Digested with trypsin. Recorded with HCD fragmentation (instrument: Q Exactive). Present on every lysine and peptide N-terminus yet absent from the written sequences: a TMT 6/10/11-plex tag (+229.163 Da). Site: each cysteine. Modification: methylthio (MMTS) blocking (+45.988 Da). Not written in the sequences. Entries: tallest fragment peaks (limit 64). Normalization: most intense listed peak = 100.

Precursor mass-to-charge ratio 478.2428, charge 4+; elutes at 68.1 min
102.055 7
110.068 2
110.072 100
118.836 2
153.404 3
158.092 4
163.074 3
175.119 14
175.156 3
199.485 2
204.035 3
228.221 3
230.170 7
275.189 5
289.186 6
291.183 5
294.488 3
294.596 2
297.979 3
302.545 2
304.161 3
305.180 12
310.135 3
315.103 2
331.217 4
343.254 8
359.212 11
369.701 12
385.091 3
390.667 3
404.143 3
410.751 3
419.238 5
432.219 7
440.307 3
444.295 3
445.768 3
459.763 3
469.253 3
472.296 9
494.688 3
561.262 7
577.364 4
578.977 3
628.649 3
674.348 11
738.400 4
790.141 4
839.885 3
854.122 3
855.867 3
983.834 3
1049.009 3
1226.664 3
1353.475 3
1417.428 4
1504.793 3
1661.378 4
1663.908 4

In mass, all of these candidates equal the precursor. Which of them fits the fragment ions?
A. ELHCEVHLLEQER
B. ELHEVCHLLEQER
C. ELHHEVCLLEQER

B: ELHEVCHLLEQER.

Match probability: 0.99
Assignments:
y1 175.119
y2 304.161
y3 432.219
y4 561.262
y5 674.348
b1 359.212
b2 472.296
b3(2+) 305.180
b4 738.400
b4(2+) 369.701
b5(2+) 419.238
y1-17 158.092
a1 331.217
immonium E 102.055
immonium H 110.072
tag ion 230.170